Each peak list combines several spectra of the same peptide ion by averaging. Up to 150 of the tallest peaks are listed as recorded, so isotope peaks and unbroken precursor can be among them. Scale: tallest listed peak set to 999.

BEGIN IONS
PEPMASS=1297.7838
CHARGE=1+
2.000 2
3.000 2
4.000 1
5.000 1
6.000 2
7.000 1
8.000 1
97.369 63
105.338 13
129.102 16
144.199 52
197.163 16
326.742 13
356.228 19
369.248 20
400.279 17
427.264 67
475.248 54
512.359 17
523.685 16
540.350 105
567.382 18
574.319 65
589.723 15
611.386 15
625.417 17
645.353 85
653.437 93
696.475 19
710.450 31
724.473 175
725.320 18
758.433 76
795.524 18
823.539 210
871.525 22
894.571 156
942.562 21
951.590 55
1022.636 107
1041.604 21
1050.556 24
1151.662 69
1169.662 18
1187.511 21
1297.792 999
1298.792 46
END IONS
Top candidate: KQVAILAVAGAEK
Posterior probability: 0.99
PTMs: none; Chemical formula: C58H104N16O17; Calculated monoisotopic mass: 1296.7765 Da; From protein: ATP synthase subunit b (atpF, P0ABA0); Taxon: Escherichia coli; Order taken from the database: none
Fragment annotation:
129.10  y1-H2O
356.23  b3
369.25  internal-AILA
427.26  b4
475.25  y5
512.36  a5
540.35  b5
574.32  y6
645.35  y7
653.44  b6
696.48  a7
724.47  b7
758.43  y8
823.54  b8
871.53  y9
894.57  b9
942.56  y10
951.59  b10
1022.64  b11
1041.60  y11
1151.66  b12
1169.66  y12
1297.79  precursor
1298.79  precursor isotope

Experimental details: The sample comes from Escherichia coli. How were the ions fragmented? By HCD.